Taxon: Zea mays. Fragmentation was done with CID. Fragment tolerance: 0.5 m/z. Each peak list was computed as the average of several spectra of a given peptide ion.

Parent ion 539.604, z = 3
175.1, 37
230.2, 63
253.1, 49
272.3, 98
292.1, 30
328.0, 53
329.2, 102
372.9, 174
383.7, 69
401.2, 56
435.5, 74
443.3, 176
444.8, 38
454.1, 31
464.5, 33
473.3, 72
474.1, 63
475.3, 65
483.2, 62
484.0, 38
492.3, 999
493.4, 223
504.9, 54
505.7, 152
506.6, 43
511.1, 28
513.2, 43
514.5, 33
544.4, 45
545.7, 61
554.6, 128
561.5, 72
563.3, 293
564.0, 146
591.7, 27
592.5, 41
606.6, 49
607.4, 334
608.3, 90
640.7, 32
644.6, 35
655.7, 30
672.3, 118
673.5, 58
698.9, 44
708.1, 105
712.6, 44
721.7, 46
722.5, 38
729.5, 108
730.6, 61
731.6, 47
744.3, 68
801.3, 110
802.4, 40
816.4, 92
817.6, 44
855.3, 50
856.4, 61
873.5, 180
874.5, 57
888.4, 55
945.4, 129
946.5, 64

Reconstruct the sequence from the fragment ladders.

Precursor at m/z 539.604 and 3+, hence neutral mass 1615.790 Da.

Reading the y ions from the C-terminus, with water plus a proton (19.018) as the start:
y1 175.1: +156.1 = R
y? 492.3: +317.2 = possibly M + W
y? 607.4: +115.1 = D
y? 744.3: +136.9 = H
y? 801.3: +57.0 = G
y? 888.4: +87.1 = S
y? 945.4: +57.0 = G
Interval from the last y ion to the full peptide (MH+): 671.4 = an unassigned stretch

Take a proton (1.007) as the start and read the b series from the N-terminus:
b1 329.2: +328.2 = V with the terminal +229.16
b2 443.3: +114.1 = N
b3 544.4: +101.1 = T
b4 672.3: +127.9 = Q
b5 729.5: +57.2 = G
b6 816.4: +86.9 = S
b7 873.5: +57.1 = G

Result: [TMT6plex]-VNTQGSGHD[317.2]R, incomplete where a mass is shown.

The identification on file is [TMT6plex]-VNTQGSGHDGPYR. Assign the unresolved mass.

- GPY: calculated 317.138, observed 317.2
The whole peptide comes to 1615.791 Da, against 1615.790 measured.

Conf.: near certain
Identified fragments: 175.1 [y(1)], 492.3 [y(4)], 607.4 [y(5)], 744.3 [y(6)], 372.9 [y(6)^2], 801.3 [y(7)], 401.2 [y(7)^2], 888.4 [y(8)], 444.8 [y(8)^2], 945.4 [y(9)], 473.3 [y(9)^2], 329.2 [b(1)], 443.3 [b(2)], 544.4 [b(3)], 672.3 [b(4)], 729.5 [b(5)], 816.4 [b(6)], 873.5 [b(7)], 505.7 [b(8)^2], 563.3 [b(9)^2], 493.4 [y(4)+i], 608.3 [y(5)+i], 673.5 [b(4)+i], 730.6 [b(5)+i], 802.4 [y(7)+i], 874.5 [b(7)+i], 946.5 [y(9)+i]